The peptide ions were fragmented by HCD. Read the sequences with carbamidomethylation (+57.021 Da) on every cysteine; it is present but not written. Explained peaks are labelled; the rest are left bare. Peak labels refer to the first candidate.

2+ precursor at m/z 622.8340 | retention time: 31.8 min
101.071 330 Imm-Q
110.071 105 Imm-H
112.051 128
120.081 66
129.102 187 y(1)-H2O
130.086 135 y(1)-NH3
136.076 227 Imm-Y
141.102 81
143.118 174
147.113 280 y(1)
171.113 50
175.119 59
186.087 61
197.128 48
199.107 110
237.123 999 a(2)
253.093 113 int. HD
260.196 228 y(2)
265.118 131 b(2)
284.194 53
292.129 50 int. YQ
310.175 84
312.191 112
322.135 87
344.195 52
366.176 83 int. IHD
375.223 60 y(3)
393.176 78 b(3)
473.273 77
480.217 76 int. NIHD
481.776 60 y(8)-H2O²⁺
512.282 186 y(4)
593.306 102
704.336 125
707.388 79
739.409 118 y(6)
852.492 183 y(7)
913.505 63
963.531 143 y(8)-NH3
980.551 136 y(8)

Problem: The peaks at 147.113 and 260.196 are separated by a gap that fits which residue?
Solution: For a gap of 113.083, the match is leucine or isoleucine (L/I), with residue mass 113.084.

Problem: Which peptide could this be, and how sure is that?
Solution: TYQLNIHDIK
Estimated confidence: 99%
Competing matches: nothing close

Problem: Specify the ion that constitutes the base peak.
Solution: The annotation at m/z 237.123 is a(2), which stands for the first 2 residues (TY), charge 1+, minus CO.

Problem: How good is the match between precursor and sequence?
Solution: The mass error is -2.1 ppm, as the calculated m/z is 622.8353.

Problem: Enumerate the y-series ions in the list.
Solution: y1, y2, y3, y4, y6, y7 and y8.

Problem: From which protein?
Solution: E3 ubiquitin-protein ligase UBR4 (UBR4, Q5T4S7), residues 4953 to 4962.